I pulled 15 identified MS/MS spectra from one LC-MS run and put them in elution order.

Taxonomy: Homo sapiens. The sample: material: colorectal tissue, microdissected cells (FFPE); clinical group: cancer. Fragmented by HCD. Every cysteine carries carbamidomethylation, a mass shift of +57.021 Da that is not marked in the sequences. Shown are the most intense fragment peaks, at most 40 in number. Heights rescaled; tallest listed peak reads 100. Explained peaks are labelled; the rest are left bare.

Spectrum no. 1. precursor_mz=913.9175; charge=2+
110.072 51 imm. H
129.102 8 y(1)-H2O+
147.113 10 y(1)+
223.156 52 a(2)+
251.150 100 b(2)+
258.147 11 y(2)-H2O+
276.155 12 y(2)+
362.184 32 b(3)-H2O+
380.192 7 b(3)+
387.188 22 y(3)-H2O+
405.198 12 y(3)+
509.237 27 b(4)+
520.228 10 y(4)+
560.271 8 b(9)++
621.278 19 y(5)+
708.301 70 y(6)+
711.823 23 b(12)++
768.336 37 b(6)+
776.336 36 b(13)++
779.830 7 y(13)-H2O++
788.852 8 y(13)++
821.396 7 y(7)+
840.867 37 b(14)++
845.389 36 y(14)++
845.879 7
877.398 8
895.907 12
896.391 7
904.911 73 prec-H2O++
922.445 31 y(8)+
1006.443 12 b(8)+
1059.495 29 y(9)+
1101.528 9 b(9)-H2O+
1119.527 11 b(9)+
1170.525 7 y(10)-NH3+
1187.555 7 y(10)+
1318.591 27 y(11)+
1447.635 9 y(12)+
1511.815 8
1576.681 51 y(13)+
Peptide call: HLEEMQHTISTDEEK, firm, 99%
Calculated mass: 1825.8152 Da | Neutral mass: 1825.820 Da | Order taken from the database: none

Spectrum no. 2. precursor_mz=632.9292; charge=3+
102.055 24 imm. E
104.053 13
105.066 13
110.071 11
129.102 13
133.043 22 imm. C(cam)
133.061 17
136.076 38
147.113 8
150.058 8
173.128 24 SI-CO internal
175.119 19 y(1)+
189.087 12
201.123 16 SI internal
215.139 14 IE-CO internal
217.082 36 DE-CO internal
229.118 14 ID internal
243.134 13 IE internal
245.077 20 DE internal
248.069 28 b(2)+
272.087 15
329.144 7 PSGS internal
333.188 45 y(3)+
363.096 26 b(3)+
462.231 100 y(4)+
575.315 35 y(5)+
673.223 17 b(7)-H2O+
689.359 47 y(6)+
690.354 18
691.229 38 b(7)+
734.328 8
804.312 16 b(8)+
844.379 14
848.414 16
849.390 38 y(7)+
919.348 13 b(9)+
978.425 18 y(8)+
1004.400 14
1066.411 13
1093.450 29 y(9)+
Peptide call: SCDPSGSIDECNIETGR, firm, 99%
Calculated mass: 1895.7626 Da | Neutral mass: 1895.766 Da | Order taken from the database: S1-C2, P4-S7, T15-G16

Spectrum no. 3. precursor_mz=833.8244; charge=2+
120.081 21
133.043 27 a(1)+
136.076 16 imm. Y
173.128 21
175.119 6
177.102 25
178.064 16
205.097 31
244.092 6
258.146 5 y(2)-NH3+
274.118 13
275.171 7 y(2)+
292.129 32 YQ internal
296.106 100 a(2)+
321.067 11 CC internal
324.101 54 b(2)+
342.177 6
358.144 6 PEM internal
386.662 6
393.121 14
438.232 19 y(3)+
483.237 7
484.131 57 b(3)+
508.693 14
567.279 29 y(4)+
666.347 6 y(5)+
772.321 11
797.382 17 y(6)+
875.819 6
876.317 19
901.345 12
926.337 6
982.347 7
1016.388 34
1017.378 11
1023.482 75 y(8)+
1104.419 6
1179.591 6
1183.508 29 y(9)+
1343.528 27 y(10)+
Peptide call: CYCCPEMVEYQK, firm, 99%
Calculated mass: 1665.6296 Da | Neutral mass: 1665.634 Da | Order taken from the database: C1-Y2, P5-E6, Q11-K12

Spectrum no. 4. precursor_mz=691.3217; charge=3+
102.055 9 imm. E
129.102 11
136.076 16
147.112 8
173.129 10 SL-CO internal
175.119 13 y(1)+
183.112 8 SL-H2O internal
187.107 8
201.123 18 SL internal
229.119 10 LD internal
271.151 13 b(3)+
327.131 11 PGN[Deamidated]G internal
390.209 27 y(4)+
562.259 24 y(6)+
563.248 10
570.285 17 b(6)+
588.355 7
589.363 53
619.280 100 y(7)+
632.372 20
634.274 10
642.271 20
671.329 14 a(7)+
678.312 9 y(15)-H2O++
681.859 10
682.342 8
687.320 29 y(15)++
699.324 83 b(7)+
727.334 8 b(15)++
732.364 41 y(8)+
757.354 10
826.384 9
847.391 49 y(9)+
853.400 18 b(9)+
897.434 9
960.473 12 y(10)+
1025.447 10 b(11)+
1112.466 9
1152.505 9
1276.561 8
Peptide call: GGRPAMEPGN[Deamidated]GSLDLGGDSAGR, firm, 99%
Calculated mass: 2070.9389 Da | Neutral mass: 2070.943 Da | Order taken from the database: G1-R3, P4-M6, P8-G9, N10-G11, G17-D18, S19-G21

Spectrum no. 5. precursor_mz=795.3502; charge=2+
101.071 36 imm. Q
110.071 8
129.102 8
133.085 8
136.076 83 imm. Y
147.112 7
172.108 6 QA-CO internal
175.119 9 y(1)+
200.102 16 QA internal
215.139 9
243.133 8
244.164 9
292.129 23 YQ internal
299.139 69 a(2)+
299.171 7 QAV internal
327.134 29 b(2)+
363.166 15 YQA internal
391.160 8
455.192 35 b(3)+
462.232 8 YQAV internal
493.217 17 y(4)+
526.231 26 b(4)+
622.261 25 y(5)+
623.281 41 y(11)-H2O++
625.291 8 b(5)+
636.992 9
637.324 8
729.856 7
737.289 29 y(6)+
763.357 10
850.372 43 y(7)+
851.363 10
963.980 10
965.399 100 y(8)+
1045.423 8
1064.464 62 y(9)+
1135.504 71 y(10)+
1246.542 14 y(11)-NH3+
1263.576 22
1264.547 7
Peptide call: YYQAVDLDECASR, firm, 99%
Calculated mass: 1588.6828 Da | Neutral mass: 1588.686 Da | Order taken from the database: C10-S12

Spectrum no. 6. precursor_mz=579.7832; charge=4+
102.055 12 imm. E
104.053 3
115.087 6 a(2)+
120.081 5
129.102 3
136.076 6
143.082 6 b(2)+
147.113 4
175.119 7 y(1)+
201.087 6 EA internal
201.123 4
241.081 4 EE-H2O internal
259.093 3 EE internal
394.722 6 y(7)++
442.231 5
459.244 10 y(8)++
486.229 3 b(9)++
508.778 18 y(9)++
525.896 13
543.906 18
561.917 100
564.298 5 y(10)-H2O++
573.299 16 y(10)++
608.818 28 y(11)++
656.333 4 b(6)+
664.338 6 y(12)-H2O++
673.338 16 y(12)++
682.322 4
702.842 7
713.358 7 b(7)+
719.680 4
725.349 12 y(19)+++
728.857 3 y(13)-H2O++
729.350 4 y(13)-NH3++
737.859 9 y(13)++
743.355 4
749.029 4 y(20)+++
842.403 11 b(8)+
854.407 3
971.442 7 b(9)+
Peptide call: AALRDEGEEEAEVELAESGRR, firm, 99%
Calculated mass: 2315.0989 Da | Neutral mass: 2315.104 Da | Order taken from the database: L3-E6, L15-R20

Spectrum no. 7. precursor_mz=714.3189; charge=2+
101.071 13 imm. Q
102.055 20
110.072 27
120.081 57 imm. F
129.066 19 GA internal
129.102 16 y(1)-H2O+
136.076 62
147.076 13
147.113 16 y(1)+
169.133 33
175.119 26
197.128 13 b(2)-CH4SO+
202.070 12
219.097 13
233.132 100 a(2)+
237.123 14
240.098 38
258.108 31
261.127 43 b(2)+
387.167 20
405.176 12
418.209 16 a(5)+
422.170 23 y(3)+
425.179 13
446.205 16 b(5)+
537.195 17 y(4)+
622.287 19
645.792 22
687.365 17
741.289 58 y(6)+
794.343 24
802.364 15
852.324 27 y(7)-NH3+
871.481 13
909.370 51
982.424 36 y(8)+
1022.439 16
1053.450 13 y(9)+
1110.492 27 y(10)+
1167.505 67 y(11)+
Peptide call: M[Oxidation]LGGALQGFDCDK, firm, 99%
Calculated mass: 1426.6221 Da | Neutral mass: 1426.623 Da | Order taken from the database: M1-L2, L6-Q7, G8-F9, C11-D12

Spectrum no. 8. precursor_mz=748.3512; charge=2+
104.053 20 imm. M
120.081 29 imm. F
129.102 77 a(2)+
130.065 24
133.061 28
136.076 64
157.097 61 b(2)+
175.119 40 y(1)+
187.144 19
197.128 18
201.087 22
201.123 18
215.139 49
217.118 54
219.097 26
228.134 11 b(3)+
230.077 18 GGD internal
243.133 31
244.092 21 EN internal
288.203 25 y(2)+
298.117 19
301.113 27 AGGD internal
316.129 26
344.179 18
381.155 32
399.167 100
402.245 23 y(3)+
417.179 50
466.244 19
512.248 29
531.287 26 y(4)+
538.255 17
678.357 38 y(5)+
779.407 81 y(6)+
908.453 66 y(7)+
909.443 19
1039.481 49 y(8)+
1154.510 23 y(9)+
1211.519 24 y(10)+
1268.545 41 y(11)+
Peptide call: GVAGGDMETFENIR, good, 90%
Calculated mass: 1494.6773 Da | Neutral mass: 1494.688 Da | Order taken from the database: G1-V2

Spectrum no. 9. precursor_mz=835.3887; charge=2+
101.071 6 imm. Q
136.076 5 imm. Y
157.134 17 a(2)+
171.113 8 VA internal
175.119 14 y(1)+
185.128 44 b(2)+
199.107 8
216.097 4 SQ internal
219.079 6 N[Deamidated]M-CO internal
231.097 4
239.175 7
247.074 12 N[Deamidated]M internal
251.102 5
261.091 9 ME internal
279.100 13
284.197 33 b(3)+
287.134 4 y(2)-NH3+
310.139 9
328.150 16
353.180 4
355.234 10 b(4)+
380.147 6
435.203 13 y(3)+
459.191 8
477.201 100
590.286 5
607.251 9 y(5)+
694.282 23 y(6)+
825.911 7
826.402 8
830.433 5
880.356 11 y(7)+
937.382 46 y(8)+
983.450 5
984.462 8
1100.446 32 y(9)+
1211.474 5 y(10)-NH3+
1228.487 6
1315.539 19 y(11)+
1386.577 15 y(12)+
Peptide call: ALVASQYGWSGN[Deamidated]MER, firm, 99%
Calculated mass: 1668.7566 Da | Neutral mass: 1668.763 Da | Order taken from the database: A1-L2, S5-Q6, G11-N12, M13-E14

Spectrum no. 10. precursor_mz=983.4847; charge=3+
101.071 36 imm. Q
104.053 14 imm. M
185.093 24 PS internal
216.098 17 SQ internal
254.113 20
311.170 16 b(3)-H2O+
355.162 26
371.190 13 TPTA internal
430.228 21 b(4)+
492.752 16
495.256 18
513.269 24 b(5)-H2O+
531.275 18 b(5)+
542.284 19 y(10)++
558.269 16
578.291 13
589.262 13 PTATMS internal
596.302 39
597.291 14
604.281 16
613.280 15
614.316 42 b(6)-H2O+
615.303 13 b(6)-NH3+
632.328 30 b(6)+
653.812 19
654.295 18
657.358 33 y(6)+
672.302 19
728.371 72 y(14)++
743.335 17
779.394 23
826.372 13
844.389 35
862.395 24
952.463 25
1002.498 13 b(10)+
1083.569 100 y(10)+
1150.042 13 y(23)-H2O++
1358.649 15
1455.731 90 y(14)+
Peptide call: LSQTTTPTATMSTATPSSTPETVHTSTVL, good, 90%
Calculated mass: 2947.4332 Da | Neutral mass: 2947.432 Da | Order taken from the database: L1-T4, P7-T10, M11-T15, P16-T19, P20-V23, H24-L29

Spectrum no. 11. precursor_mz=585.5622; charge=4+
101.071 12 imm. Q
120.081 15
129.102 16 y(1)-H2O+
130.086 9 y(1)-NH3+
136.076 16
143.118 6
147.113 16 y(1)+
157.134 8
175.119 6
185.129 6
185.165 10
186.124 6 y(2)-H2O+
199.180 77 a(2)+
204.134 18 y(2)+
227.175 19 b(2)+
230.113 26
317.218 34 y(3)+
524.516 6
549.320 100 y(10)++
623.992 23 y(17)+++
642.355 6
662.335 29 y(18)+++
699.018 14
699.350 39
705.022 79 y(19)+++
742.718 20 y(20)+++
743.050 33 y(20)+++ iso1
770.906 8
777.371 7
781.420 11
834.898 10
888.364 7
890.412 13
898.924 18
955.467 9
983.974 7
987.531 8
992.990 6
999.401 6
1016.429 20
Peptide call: LLQDSGEVREDLRLPEGDLGK, good, 90%
Calculated mass: 2338.2129 Da | Neutral mass: 2338.220 Da | Order taken from the database: S5-D11, L12-D18

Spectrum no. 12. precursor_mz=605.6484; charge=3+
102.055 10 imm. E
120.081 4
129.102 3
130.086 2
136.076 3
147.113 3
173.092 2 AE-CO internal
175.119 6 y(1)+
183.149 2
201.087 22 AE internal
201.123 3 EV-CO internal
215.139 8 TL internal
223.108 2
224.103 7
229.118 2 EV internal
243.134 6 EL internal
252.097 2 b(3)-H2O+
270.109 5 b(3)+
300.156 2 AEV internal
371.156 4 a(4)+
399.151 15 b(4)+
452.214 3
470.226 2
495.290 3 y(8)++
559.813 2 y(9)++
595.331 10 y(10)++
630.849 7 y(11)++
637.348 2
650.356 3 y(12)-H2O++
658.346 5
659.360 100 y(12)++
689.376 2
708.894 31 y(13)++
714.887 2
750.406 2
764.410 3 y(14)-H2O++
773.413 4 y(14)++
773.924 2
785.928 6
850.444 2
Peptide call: [Gln->pyro-Glu]-QSAEVGAAETTLTELRR, firm, 99%
Calculated mass: 1813.9170 Da | Neutral mass: 1813.923 Da | Order taken from the database: Q1-A3, T10-R16

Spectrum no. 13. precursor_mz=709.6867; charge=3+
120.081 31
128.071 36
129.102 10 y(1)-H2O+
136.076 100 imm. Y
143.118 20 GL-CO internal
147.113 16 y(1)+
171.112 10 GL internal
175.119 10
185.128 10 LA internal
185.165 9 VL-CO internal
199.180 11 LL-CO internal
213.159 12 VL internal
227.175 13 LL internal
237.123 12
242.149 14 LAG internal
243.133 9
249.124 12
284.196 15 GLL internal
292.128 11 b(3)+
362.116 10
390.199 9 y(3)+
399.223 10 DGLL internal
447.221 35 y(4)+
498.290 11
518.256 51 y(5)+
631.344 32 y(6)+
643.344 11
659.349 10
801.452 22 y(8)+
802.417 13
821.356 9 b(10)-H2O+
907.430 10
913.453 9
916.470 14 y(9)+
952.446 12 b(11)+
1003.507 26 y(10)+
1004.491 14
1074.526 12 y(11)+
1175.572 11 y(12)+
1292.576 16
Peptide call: GAYGGGYGGVLTASDGLLAGNEK, firm, 99%
Calculated mass: 2126.0280 Da | Neutral mass: 2126.038 Da | Order taken from the database: G1-Y3, G4-L11, G16-L17, N21-E22

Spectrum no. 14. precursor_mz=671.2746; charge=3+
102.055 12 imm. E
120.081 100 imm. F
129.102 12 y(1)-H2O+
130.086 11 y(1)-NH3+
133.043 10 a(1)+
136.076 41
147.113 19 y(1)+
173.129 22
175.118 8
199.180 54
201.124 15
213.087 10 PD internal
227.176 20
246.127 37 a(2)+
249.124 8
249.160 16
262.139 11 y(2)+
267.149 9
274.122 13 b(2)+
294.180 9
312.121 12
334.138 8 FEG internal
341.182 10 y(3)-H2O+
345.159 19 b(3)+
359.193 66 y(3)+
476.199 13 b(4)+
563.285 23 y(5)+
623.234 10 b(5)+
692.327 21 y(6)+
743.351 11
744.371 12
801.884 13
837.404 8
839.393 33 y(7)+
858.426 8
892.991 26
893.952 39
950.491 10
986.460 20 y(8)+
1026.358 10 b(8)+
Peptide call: CIAMM[Oxidation]CNEFFEGFPDK, good, 95%
Calculated mass: 2010.7984 Da | Neutral mass: 2010.802 Da | Order taken from the database: C1-I2, C6-E8, G12-F13

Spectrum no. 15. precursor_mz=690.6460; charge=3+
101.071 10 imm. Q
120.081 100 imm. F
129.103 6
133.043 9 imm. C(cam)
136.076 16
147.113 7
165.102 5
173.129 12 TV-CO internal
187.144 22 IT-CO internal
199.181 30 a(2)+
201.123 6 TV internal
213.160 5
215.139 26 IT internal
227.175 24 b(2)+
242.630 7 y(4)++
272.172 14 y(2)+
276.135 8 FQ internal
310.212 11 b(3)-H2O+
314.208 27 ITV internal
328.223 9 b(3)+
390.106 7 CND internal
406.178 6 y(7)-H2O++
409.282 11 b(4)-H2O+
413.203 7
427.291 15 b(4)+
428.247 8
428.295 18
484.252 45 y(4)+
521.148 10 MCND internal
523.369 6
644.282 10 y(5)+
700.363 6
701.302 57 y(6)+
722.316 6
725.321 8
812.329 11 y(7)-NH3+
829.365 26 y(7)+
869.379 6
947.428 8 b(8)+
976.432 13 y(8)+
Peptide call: LITVMCNDFFQGCPDRP, firm, 99%
Calculated mass: 2068.9169 Da | Neutral mass: 2068.916 Da | Order taken from the database: M5-D8, P14-D15, R16-P17